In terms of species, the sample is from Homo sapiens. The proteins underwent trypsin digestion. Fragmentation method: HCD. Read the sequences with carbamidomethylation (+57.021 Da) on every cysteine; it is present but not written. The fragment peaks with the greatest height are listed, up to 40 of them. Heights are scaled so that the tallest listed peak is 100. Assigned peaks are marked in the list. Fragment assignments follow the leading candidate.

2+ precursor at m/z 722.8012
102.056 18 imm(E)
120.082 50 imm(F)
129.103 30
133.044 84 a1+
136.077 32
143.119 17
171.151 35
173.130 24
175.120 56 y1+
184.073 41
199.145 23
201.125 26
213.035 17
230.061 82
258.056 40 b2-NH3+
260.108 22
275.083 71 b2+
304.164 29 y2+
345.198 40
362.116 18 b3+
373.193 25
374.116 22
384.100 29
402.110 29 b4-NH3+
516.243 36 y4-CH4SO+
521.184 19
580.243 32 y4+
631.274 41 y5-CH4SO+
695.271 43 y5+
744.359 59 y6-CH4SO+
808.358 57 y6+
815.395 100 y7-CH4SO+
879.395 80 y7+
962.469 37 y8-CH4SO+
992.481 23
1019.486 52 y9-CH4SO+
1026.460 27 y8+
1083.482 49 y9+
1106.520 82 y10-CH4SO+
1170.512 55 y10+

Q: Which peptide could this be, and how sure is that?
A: CNSGFALDM(ox)EER
ID confidence: near certain